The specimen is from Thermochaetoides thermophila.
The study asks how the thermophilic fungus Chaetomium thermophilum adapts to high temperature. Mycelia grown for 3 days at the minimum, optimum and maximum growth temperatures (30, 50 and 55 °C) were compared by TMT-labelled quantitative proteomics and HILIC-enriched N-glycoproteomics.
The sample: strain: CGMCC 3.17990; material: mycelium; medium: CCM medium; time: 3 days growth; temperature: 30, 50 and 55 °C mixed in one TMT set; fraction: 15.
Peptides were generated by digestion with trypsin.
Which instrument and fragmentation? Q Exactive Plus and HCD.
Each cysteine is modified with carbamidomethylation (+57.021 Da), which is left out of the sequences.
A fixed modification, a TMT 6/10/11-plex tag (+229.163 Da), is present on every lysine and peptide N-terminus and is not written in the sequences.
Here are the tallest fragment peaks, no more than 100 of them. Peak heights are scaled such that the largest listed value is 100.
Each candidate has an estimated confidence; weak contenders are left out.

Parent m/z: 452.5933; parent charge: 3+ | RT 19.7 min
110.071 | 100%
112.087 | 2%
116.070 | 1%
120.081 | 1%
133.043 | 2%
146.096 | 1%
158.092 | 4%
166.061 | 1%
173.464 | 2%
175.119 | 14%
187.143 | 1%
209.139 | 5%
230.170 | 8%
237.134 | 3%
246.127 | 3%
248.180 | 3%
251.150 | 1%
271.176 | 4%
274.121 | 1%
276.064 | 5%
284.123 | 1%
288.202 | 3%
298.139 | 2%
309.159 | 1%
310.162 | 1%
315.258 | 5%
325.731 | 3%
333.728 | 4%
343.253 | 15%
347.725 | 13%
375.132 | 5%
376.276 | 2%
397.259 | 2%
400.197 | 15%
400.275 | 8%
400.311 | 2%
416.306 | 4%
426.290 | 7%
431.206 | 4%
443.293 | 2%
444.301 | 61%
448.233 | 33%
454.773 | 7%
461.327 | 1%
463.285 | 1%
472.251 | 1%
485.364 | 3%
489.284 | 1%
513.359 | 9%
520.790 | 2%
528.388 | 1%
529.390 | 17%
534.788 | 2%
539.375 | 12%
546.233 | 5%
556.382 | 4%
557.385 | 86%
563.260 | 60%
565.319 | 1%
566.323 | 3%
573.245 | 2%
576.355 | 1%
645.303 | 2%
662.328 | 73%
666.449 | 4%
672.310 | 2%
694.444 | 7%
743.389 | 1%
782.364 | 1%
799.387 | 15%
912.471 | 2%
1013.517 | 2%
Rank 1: ITLHVDCLR, very high
PTMs: only the fixed ones
Formula: C56[13C]4H103N16[15N]O16S
Theoretical neutral mass: 1354.7594 Da
Explained intensity: 89%
Bonds covered: 8 of 8
Protein: Imidazoleglycerol-phosphate dehydratase (CTHT_0066510, G0SGJ1)
Residues: 180-188
Species: Chaetomium thermophilum
Neutral mass: 1354.758 Da
Order not fixed by the main ion series: none
What each peak is: imm(H) 110.07; imm(R-NH3) 112.09; imm(C(cam)) 133.04; y1-NH3 158.09; y1 175.12; int. HV-CO 209.14; tag ion 230.17; int. HV 237.13; int. CL-CO 246.13; int. LH 251.15; y2-NH3 271.18; int. CL 274.12; int. DC 276.06; y2 288.20; a1 315.26; b1 343.25; b4++ 347.73; int. VDC 375.13; b5++ 397.26; y6++ 400.20; a2 416.31; b2-H2O 426.29; y3-NH3 431.21; b2 444.30; y3 448.23; b6++ 454.77; a3 529.39; b7++ 534.79; b3-H2O 539.38; y4-NH3 546.23; b3 557.39; y4 563.26; y5-NH3 645.30; y5 662.33; a4 666.45; b4 694.44; y6-NH3 782.36; y6 799.39; y7 912.47; y8 1013.52